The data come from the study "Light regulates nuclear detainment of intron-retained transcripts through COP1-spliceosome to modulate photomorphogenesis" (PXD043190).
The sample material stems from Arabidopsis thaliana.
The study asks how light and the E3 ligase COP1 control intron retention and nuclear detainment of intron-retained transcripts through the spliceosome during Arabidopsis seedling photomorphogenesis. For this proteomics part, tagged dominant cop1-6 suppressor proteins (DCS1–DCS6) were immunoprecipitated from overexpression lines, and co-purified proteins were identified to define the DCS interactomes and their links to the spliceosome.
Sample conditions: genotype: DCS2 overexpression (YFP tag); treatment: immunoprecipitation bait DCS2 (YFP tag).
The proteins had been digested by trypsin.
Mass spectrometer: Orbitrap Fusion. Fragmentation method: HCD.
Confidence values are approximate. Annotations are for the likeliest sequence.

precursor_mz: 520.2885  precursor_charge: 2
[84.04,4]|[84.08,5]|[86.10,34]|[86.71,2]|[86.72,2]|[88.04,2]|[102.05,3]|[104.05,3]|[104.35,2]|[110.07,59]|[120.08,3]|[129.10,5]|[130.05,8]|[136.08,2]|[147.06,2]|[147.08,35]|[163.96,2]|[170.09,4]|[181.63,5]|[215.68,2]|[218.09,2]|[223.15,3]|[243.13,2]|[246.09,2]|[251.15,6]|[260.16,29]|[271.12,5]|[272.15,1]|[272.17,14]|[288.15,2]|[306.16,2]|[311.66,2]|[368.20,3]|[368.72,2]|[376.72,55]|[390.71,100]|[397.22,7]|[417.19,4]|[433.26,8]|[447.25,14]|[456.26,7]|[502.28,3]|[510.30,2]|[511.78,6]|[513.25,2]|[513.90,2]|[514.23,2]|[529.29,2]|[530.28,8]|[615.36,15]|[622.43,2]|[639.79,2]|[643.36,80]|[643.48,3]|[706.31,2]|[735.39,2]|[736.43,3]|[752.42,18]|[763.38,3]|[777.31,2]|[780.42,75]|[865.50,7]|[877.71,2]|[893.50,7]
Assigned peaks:
imm. E-H2O: 84.04
imm. L/I: 86.10
imm. E: 102.05
imm. M: 104.05
imm. H: 110.07
y1-NH3: 130.05
y1: 147.08
internal LH-CO: 223.15
y2-NH3: 243.13
internal LH: 251.15
y2: 260.16
b2-NH3: 271.12
b2: 288.15
y6-NH3(2+): 368.20
y6(2+): 376.72
b6(2+): 390.71
y3: 397.22
b3: 417.19
b7(2+): 447.25
a4: 502.28
y4: 510.30
p-NH3(2+): 511.78
b4-NH3: 513.25
b4: 530.28
a5: 615.36
b5: 643.36
y6: 752.42
b6-NH3: 763.38
b6: 780.42
a7: 865.50
b7: 893.50
Sequence: MREILHIQ (0.99)
PTMs: none; Formula: C45H78N14O12S; Matched intensity: 86%; Termini: one end was not made by the enzyme; Order not shown by the fragments: M1-R2